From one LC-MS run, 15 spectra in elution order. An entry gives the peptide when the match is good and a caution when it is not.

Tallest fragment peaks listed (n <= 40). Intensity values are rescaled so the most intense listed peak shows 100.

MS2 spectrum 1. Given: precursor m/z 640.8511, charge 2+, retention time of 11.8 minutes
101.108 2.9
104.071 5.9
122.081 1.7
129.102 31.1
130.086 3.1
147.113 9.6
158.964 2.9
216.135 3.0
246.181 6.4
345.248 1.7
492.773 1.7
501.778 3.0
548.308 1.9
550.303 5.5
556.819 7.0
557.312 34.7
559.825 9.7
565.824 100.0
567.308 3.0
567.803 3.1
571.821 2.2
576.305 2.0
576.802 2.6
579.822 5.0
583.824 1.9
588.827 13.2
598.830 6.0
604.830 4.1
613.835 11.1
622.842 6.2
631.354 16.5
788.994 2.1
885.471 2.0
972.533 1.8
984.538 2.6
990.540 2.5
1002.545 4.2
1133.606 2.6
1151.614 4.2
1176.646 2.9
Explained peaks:
m/z 147.113: y1
m/z 246.181: y2
m/z 345.248: y3
m/z 990.540: y9
m/z 567.803: b9++
m/z 129.102: y1-H2O
m/z 130.086: y1-NH3
m/z 972.533: y9-H2O
m/z 101.108: immonium K
Best match: K[Hex]SEEATKVVK [30%]; or KSEEATK[Hex]VVK [10%]
The fragments leave the site open.

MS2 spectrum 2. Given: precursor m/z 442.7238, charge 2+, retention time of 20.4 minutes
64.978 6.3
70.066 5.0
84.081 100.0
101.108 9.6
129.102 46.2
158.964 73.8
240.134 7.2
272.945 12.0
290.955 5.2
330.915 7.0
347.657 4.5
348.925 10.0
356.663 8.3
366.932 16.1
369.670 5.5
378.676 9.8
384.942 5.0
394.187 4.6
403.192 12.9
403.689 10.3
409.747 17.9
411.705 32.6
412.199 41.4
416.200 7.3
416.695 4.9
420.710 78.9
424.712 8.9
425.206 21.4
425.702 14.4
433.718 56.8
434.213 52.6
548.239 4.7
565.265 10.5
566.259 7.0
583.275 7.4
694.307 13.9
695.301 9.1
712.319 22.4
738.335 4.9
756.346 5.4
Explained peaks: no assignments
Best match: no reliable match

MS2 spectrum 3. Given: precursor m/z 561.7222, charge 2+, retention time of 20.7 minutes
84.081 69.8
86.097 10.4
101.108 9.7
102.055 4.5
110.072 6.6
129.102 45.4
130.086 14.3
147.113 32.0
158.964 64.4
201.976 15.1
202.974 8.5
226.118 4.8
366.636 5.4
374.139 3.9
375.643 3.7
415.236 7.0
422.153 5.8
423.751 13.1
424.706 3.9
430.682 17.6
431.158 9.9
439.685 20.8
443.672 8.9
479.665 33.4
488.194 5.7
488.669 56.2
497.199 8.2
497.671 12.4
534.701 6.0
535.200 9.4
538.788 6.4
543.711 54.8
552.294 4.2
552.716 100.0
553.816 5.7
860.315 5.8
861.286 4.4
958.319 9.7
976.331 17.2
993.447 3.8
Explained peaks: no assignments
Best match: no reliable match

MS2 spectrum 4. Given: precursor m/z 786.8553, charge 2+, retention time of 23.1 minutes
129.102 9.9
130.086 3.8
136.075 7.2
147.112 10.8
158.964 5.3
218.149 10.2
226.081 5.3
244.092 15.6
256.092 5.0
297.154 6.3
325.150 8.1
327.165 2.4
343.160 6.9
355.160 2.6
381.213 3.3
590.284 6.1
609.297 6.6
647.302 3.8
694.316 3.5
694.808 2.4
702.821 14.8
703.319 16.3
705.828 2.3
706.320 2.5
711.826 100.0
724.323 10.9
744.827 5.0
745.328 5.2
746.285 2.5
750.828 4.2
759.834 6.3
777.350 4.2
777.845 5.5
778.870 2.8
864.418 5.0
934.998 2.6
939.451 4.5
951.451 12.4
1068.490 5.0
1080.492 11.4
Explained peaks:
m/z 147.112: y1
m/z 218.149: y2
m/z 381.213: y3
m/z 609.297: y5
m/z 724.323: y6
m/z 244.092: b2
m/z 343.160: b3
m/z 129.102: y1-H2O
m/z 130.086: y1-NH3
m/z 226.081: b2-H2O
m/z 325.150: b3-H2O
m/z 777.845: p-H2O++
m/z 136.075: immonium Y
Best match: ENVESK[Hex]DNNYAK [65%]

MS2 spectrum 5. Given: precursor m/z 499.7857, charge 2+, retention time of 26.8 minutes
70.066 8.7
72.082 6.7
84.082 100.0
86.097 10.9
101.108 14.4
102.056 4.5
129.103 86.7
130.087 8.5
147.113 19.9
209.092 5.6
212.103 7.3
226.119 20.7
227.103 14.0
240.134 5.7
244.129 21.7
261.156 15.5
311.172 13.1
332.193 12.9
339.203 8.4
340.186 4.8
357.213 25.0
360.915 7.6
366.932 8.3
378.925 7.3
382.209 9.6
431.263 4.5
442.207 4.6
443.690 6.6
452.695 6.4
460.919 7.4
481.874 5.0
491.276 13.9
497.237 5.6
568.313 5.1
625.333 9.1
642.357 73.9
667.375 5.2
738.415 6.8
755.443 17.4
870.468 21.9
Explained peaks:
m/z 147.113: y1
m/z 261.156: y2
m/z 332.193: y3
m/z 431.263: y4
m/z 642.357: y6
m/z 755.443: y7
m/z 870.468: y8
m/z 244.129: b2
m/z 357.213: b3
m/z 568.313: b5
m/z 667.375: b6
m/z 738.415: b7
m/z 129.103: y1-H2O
m/z 130.087: y1-NH3
m/z 625.333: y6-NH3
m/z 226.119: b2-H2O
m/z 227.103: b2-NH3
m/z 339.203: b3-H2O
m/z 340.186: b3-NH3
m/z 101.108: a1
m/z 491.276: p-NH3++
m/z 212.103: PN internal
m/z 311.172: PNV internal
m/z 382.209: PNVA internal
m/z 70.066: immonium P
m/z 72.082: immonium V
m/z 84.082: immonium K-NH3
m/z 86.097: immonium L/I
Best match: KDIPNVANK [99%]
PTMs: none
Chemical formula: C43H75N13O14
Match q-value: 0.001

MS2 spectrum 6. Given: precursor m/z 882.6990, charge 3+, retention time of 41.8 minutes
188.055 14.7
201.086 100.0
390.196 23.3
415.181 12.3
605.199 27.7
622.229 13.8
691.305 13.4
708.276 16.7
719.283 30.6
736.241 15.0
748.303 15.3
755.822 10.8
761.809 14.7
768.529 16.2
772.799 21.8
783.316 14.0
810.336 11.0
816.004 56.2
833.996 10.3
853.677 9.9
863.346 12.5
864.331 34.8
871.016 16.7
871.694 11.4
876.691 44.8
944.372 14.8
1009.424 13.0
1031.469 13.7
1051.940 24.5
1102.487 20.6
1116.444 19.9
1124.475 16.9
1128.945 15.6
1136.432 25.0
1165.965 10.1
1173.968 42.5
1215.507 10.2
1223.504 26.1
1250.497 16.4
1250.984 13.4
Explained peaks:
m/z 390.196: y3
m/z 748.303: y6
m/z 863.346: y7
m/z 1136.432: y10
m/z 708.276: y12++
m/z 772.799: y13++
m/z 944.372: y16++
m/z 1051.940: y18++
m/z 1116.444: y19++
m/z 1173.968: y20++
m/z 1223.504: y21++
m/z 816.004: y21+++
m/z 201.086: b2
m/z 415.181: b4
m/z 1102.487: b10
m/z 755.822: b13++
m/z 1128.945: b20++
m/z 1250.497: b22++
m/z 876.691: p-H2O+++
Best match: AEVDESKVEDEKEGSEDENDNEK, carrying a sodium ion in place of a proton (+21.982 Da) at an undetermined site [90%]

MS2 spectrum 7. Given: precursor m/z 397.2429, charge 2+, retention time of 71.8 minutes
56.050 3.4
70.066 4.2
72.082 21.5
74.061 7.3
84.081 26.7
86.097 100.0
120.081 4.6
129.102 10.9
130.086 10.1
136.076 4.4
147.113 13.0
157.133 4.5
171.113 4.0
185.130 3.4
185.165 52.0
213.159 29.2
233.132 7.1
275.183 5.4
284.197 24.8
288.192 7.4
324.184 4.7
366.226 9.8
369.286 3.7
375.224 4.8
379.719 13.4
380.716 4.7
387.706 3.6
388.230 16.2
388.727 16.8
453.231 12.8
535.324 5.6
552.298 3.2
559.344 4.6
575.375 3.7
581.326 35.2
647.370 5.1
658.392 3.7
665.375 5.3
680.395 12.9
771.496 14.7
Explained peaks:
m/z 147.113: y1
m/z 581.326: y5
m/z 680.395: y6
m/z 213.159: b2
m/z 284.197: b3
m/z 647.370: b6
m/z 129.102: y1-H2O
m/z 130.086: y1-NH3
m/z 185.165: a2
m/z 388.727: p-NH3++
m/z 157.133: AL-CO internal
m/z 171.113: VA internal
m/z 185.130: AL internal
m/z 72.082: immonium V
m/z 84.081: immonium K-NH3
m/z 86.097: immonium L/I
Best match: LVALIDK + a sodium ion in place of a proton (+21.982 Da) (site open) [90%]

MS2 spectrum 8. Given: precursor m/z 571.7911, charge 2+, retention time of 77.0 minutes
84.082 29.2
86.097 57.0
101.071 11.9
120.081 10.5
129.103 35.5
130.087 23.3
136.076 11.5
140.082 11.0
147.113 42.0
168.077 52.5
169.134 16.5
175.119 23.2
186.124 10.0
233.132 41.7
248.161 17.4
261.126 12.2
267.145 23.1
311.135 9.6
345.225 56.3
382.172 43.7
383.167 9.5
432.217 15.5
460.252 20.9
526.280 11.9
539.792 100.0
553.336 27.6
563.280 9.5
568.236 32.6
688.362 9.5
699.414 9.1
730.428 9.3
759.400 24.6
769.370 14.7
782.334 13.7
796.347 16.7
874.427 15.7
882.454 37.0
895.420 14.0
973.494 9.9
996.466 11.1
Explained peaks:
m/z 147.113: y1
m/z 248.161: y2
m/z 769.370: y6
m/z 882.454: y7
m/z 261.126: b2
m/z 782.334: b6
m/z 895.420: b7
m/z 996.466: b8
m/z 129.103: y1-H2O
m/z 130.087: y1-NH3
m/z 233.132: a2
m/z 539.792: p-CH4SO++
m/z 563.280: p-NH3++
m/z 84.082: immonium K-NH3
m/z 86.097: immonium L/I
m/z 101.071: immonium Q
Best match: M[Oxidation]IIQEELTK with a sodium ion in place of a proton (+21.982 Da) (unlocalised) [90%]

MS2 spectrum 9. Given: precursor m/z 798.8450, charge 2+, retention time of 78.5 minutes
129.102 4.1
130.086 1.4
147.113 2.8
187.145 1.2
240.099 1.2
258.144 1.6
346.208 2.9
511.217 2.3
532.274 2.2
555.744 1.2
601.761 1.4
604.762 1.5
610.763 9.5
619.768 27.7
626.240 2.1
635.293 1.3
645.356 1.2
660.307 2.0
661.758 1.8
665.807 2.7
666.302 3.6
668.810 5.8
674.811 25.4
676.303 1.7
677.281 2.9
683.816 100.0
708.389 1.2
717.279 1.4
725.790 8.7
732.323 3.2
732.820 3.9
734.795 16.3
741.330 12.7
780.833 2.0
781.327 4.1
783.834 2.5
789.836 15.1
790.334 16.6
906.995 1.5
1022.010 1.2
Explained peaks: no assignments
Best match: unidentified

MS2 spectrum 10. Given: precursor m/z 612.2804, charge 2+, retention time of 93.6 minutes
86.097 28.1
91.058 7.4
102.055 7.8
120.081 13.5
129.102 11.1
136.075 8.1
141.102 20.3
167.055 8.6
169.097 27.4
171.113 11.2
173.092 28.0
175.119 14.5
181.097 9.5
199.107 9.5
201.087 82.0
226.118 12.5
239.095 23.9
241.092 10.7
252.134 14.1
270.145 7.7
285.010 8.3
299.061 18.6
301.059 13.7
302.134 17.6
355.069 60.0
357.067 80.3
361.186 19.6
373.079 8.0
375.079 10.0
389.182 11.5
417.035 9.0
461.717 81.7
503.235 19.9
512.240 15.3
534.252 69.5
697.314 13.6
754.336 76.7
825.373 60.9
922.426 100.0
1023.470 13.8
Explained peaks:
m/z 175.119: y1
m/z 534.252: y4
m/z 697.314: y5
m/z 754.336: y6
m/z 825.373: y7
m/z 922.426: y8
m/z 461.717: y8++
m/z 1023.470: y9
m/z 512.240: y9++
m/z 201.087: b2
m/z 302.134: b3
m/z 503.235: y9-H2O++
m/z 173.092: a2
m/z 141.102: PA-CO internal
m/z 169.097: PA internal
m/z 171.113: TP-CO internal
m/z 181.097: TP-H2O internal
m/z 199.107: TP internal
m/z 226.118: PAG internal
m/z 252.134: TPA-H2O internal
m/z 270.145: TPA internal
m/z 389.182: PAGY internal
m/z 86.097: immonium L/I
m/z 102.055: immonium E
m/z 136.075: immonium Y
Best match: AETPAGYPC[+45.9877]IR [90%]

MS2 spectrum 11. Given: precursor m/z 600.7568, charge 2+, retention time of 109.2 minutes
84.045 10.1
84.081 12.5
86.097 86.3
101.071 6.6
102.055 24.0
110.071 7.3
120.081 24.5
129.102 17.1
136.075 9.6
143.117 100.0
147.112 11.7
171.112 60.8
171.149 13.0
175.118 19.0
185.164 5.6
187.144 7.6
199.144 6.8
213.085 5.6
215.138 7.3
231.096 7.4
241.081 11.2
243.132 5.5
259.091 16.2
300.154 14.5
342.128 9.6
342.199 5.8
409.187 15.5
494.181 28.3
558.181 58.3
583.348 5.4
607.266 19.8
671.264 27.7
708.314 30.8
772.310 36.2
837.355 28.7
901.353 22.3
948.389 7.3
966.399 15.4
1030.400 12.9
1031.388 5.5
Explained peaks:
m/z 175.118: y1
m/z 409.187: y3
m/z 558.181: y4
m/z 671.264: y5
m/z 772.310: y6
m/z 901.353: y7
m/z 1030.400: y8
m/z 171.112: b2
m/z 300.154: b3
m/z 494.181: y4-CH4SO
m/z 607.266: y5-CH4SO
m/z 708.314: y6-CH4SO
m/z 837.355: y7-CH4SO
m/z 966.399: y8-CH4SO
m/z 143.117: a2
m/z 187.144: TI-CO internal
m/z 213.085: ET-H2O internal
m/z 215.138: TI internal
m/z 231.096: ET internal
m/z 241.081: EE-H2O internal
m/z 243.132: LE internal
m/z 259.091: EE internal
m/z 84.045: immonium E-H2O
m/z 86.097: immonium L/I
m/z 102.055: immonium E
Best match: GLEETIC[+45.9877]SM[+15.9949]R [90%]

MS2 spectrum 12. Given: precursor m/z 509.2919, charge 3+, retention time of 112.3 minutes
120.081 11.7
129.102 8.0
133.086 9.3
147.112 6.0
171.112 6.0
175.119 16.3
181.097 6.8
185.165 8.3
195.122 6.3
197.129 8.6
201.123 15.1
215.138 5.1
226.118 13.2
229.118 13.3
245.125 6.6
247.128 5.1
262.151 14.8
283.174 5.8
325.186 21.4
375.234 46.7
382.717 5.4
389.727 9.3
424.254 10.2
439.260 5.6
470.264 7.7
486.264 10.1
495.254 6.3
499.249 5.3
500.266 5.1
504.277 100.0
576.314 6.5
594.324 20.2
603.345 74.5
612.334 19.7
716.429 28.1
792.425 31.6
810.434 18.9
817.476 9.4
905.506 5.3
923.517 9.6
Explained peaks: no assignments
Best match: unidentified

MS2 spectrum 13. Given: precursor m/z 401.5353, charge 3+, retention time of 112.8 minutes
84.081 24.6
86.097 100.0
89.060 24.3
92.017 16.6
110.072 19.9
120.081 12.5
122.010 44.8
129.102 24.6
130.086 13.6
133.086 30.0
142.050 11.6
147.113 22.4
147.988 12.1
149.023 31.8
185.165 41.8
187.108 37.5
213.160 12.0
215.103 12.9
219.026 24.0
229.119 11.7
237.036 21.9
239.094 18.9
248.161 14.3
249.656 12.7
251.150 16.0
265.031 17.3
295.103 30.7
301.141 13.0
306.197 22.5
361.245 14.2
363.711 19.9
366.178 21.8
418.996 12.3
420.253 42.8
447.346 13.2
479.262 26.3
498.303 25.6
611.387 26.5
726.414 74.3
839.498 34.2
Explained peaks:
m/z 147.113: y1
m/z 248.161: y2
m/z 361.245: y3
m/z 498.303: y4
m/z 249.656: y4++
m/z 611.387: y5
m/z 306.197: y5++
m/z 726.414: y6
m/z 363.711: y6++
m/z 839.498: y7
m/z 420.253: y7++
m/z 265.031: b2
m/z 129.102: y1-H2O
m/z 130.086: y1-NH3
m/z 122.010: a1
m/z 237.036: a2
m/z 185.165: VL-CO internal
m/z 187.108: DV-CO internal
m/z 213.160: VL internal
m/z 215.103: DV internal
m/z 229.119: LD internal
m/z 251.150: IH internal
m/z 366.178: DIH internal
m/z 479.262: LDIH internal
m/z 84.081: immonium K-NH3
m/z 86.097: immonium L/I
m/z 110.072: immonium H
Best match: C[+45.9877]DVLDIHITK [90%]

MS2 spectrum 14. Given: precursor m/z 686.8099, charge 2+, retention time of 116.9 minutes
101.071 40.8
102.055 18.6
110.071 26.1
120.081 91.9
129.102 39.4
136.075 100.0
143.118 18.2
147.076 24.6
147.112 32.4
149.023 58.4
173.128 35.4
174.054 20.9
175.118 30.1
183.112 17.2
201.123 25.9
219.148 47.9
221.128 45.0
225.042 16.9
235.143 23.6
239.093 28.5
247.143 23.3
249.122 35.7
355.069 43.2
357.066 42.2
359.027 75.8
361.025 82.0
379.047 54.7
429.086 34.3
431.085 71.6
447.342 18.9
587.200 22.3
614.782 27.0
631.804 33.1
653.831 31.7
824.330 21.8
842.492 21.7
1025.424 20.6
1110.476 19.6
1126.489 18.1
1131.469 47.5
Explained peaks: no assignments
Best match: no reliable match

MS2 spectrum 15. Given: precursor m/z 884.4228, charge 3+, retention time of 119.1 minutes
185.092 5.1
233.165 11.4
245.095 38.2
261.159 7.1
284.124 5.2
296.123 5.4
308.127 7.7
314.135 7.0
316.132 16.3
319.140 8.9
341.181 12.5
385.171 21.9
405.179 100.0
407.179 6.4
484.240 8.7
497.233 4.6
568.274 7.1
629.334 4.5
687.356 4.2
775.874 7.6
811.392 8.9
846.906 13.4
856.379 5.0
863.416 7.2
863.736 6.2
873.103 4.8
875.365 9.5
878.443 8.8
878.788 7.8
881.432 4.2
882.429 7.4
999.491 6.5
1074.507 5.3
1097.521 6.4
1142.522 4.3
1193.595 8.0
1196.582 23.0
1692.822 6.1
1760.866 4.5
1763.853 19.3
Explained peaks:
m/z 308.127: y3
m/z 405.179: y4
m/z 687.356: b6
m/z 1097.521: b9
m/z 1196.582: b10
m/z 775.874: b14++
m/z 811.392: b15++
m/z 1692.822: b16
m/z 846.906: b16++
m/z 1763.853: b17
m/z 882.429: b17++
m/z 1074.507: b21++
m/z 341.181: y4-CH4SO
m/z 185.092: PS internal
m/z 245.095: PM[Oxidation] internal
m/z 284.124: PDA internal
m/z 296.123: PSE-H2O internal
m/z 314.135: PSE internal
m/z 316.132: PM[Oxidation]A internal
m/z 385.171: APSE internal
m/z 484.240: PSEAV internal
m/z 497.233: PDAAAA internal
Best match: AVEIHHGW[Trp->Kynurenin]YVPDAAAAAPSEAVPM[Oxidation]AA [35%]

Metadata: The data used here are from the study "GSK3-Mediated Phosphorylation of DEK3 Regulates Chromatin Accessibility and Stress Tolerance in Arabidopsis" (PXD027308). The material is from Arabidopsis thaliana. The study asks how GSK3 (ASKβ/AtSK31)-mediated phosphorylation of the chromatin protein DEK3 at T313 changes nuclear DEK3 protein complexes in Arabidopsis. GFP immunoprecipitations from cross-linked nuclear extracts of seedlings expressing wild-type DEK3-GFP, phospho-null T313A or phospho-mimic T313D DEK3-GFP were compared with untagged Col-0 controls, in three batches. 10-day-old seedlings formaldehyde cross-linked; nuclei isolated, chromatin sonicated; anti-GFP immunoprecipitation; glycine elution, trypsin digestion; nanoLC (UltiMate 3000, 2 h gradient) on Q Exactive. Digestion enzyme: trypsin. Measured on Q Exactive (HCD).